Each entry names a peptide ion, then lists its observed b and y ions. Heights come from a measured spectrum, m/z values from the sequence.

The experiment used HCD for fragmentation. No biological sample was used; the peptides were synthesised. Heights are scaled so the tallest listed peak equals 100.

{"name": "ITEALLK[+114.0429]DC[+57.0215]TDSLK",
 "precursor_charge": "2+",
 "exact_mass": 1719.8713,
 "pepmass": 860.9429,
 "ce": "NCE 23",
 "mz": [147.113,260.197,344.182,347.229,415.219,462.256,528.303,540.753,563.304,597.295,641.387,653.837,689.356,723.334,753.877,804.401,838.361,883.525,998.552,1080.499,1158.582,1193.583,1259.630,1306.667,1374.657,1377.704,1461.689,1506.747,1574.773],
 "intensity": [14.0,6.0,10.0,19.0,58.0,11.0,57.0,2.0,9.0,7.0,31.0,11.0,24.0,20.0,33.0,64.0,82.0,38.0,12.0,100.0,4.0,74.0,3.0,25.0,6.0,14.0,2.0,7.0,6.0],
 "annotation": ["y1","y2","b3","y3","b4","y4","b5","y8++","y5","y9++","b6","y10++","y11++","y6","y12++","y13++","y7","b7","b8","y8","b9","y9","b10","y10","b11","y11","b12","y12","b13"]}

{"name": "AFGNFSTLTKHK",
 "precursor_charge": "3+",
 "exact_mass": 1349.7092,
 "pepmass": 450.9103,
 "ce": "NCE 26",
 "mz": [147.113,219.113,276.134,284.172,407.743,412.267,481.277,513.314,538.298,566.809,626.398,640.343,727.446,814.478,961.547],
 "intensity": [6.0,13.0,1.0,7.0,3.0,2.0,8.0,6.0,7.0,100.0,4.0,24.0,7.0,10.0,3.0],
 "annotation": ["y1","b2","b3","y2","y7++","y3","y8++","y4","y9++","y10++","y5","y11++","y6","y7","y8"]}

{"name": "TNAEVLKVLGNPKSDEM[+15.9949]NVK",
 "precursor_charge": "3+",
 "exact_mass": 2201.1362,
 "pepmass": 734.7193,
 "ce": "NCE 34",
 "mz": [147.113,216.098,246.181,287.135,360.224,416.178,483.732,507.260,515.246,532.258,628.330,636.302,674.332,723.867,756.425,787.914,838.361,844.456,855.493,893.990,958.512,966.456,994.030,1063.509,1234.573],
 "intensity": [68.0,100.0,14.0,50.0,8.0,24.0,8.0,8.0,8.0,25.0,16.0,12.0,13.0,13.0,20.0,25.0,33.0,22.0,9.0,17.0,16.0,12.0,13.0,19.0,12.0],
 "annotation": ["y1","b2","y2","b3","y3","b4","y8++","y4","b5","y9++","b6","y5","y12++","y13++","b7","y14++","y7","y15++","b8","y16++","y17++","y8","y18++","y9","y11"]}

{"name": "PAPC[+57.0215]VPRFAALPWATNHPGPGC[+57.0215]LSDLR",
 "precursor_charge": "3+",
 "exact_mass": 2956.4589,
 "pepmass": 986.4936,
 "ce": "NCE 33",
 "mz": [169.097,175.119,266.150,288.203,403.230,426.181,459.229,487.740,490.262,525.249,534.276,536.266,590.818,603.346,604.796,639.345,712.341,747.860,763.377,767.903,778.403,820.398,875.448,889.426,917.451,925.471,943.978,974.472,981.486,996.508,1067.546,1069.541,1071.525,1180.630,1208.584,1322.627,1335.639,1423.675,1463.762,1494.712,1534.799,1749.889],
 "intensity": [9.0,15.0,4.0,100.0,2.0,3.0,6.0,2.0,3.0,3.0,2.0,14.0,3.0,3.0,2.0,5.0,2.0,1.0,3.0,2.0,1.0,5.0,1.0,2.0,11.0,2.0,4.0,17.0,7.0,2.0,5.0,1.0,83.0,17.0,6.0,3.0,2.0,3.0,2.0,1.0,2.0,5.0],
 "annotation": ["b2","y1","b3","y2","y3","b4","y8++","y9++","y4","b5","b10++","y10++","b11++","y5","y11++","b12++","y13++","y14++","y6","b14++","b7","y7","b16++","y16++","y8","b8","b17++","y9","y18++","b9","b10","b20++","y10","b11","y11","y12","b25++","y13","b13","y14","b14","b16"]}

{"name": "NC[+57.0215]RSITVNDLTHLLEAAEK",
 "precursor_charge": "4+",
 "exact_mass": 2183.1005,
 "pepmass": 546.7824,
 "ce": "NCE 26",
 "mz": [147.113,259.611,276.155,316.153,347.193,366.677,416.211,418.230,451.905,455.753,471.230,484.928,506.277,518.214,518.611,530.746,556.305,562.819,620.333,631.298,637.350,660.356,677.354,690.693,726.888,732.346,773.440,777.412,831.414,910.499,1011.547],
 "intensity": [6.3,5.3,2.1,2.1,1.1,12.6,3.2,4.2,1.1,5.3,1.1,6.3,9.5,9.5,6.3,4.2,2.1,10.5,20.0,17.9,11.6,7.4,100.0,13.7,34.7,20.0,6.3,40.0,7.4,5.3,8.4],
 "annotation": ["y1","b4++","y2","b5++","y3","b6++","b7++","y4","y12+++","y8++","b12+++","y13+++","y9++","b4","y14+++","b9++","y15+++","y10++","y11++","b5","y17+++","y6","y12++","y18+++","y13++","b6","y7","y14++","b7","y8","y9"]}

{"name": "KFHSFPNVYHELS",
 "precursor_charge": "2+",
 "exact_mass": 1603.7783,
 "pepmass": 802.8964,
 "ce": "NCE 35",
 "mz": [106.050,110.071,219.134,276.171,348.177,413.230,429.716,479.251,485.235,500.262,560.782,629.312,647.330,648.299,665.315,693.833,747.367,750.375,858.426,861.410,957.494,958.463,1105.531,1120.557,1192.563,1329.622],
 "intensity": [3.0,100.0,1.0,8.0,2.0,14.0,4.0,12.0,25.0,5.0,3.0,21.0,12.0,6.0,4.0,15.0,2.0,3.0,3.0,1.0,11.0,12.0,3.0,20.0,4.0,2.0],
 "annotation": ["y1","imm. H","y2","b2","y3","b3","b7++","b8++","y4","b4","b9++","b10++","b5","y5","y11++","b11++","y6","b12++","b7","y7","b8","y8","y9","b9","y10","y11"]}

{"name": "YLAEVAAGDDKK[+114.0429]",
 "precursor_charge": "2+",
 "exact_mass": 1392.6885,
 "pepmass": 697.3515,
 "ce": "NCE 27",
 "mz": [261.156,277.155,348.192,389.251,459.238,477.234,504.278,559.278,576.303,615.820,619.305,647.340,676.326,718.377,747.363,818.400,890.425,917.469,1046.511,1117.548,1133.547,1230.632],
 "intensity": [6.0,37.0,21.0,9.0,4.0,27.0,11.0,8.0,13.0,3.0,12.0,11.0,50.0,6.0,50.0,100.0,2.0,40.0,23.0,50.0,1.0,2.0],
 "annotation": ["y1","b2","b3","y2","y8++","b4","y3","y10++","b5","y11++","y4","b6","y5","b7","y6","y7","b9","y8","y9","y10","b11","y11"]}

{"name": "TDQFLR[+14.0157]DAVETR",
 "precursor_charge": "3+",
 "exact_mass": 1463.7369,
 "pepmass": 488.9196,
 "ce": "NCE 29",
 "mz": [175.119,217.082,276.167,345.140,405.209,430.733,487.275,504.278,560.809,575.315,624.838,682.352,690.342,961.474],
 "intensity": [3.0,19.0,24.0,6.0,11.0,11.0,23.0,9.0,61.0,7.0,100.0,56.0,6.0,2.0],
 "annotation": ["y1","b2","y2","b3","y3","y7++","y8++","y4","y9++","y5","y10++","y11++","y6","b8"]}

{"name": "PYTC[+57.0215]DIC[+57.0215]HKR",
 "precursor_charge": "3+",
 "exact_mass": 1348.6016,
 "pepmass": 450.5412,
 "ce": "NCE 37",
 "mz": [175.119,220.640,261.123,300.655,303.214,357.197,362.171,414.711,440.273,494.726,545.250,600.303,626.782,637.229,713.388,828.414,988.445,1089.493],
 "intensity": [73.0,8.0,19.0,14.0,36.0,15.0,8.0,7.0,60.0,34.0,29.0,100.0,3.0,17.0,56.0,70.0,39.0,14.0],
 "annotation": ["y1","y3++","b2","y4++","y2","y5++","b3","y6++","y3","y7++","y8++","y4","y9++","b5","y5","y6","y7","y8"]}

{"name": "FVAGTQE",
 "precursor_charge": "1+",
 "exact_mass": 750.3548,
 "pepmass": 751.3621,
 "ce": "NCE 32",
 "mz": [247.144,276.119,318.181,375.203,377.167,434.188,476.250,505.225],
 "intensity": [100.0,77.0,31.0,16.0,38.0,17.0,17.0,46.0],
 "annotation": ["b2","y2","b3","b4","y3","y4","b5","y5"]}

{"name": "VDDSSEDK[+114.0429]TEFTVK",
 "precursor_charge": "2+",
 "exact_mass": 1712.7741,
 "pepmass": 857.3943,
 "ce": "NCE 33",
 "mz": [147.113,215.103,246.181,330.130,347.229,417.162,494.297,541.280,623.340,649.317,692.833,724.388,748.263,750.347,807.860,966.525,990.401,1081.552,1210.595,1297.627,1384.659,1499.686],
 "intensity": [82.0,55.0,56.0,58.0,61.0,19.0,64.0,8.0,53.0,15.0,22.0,100.0,11.0,15.0,15.0,52.0,8.0,86.0,54.0,53.0,23.0,19.0],
 "annotation": ["y1","b2","y2","b3","y3","b4","y4","y8++","y5","y10++","y11++","y6","b7","y12++","y13++","y7","b8","y8","y9","y10","y11","y12"]}

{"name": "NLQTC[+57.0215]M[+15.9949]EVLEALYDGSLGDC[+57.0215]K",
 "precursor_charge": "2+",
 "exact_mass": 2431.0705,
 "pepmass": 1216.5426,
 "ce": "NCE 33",
 "mz": [147.113,228.134,307.143,356.193,422.170,457.241,479.192,592.276,679.308,736.329,851.356,893.349,992.418,1014.420,1127.504,1198.541,1327.583,1440.667,1539.736],
 "intensity": [5.0,19.0,71.0,33.0,7.0,15.0,70.0,39.0,15.0,100.0,50.0,7.0,7.0,78.0,58.0,57.0,43.0,47.0,8.0],
 "annotation": ["y1","b2","y2","b3","y3","b4","y4","y5","y6","y7","y8","b7","b8","y9","y10","y11","y12","y13","y14"]}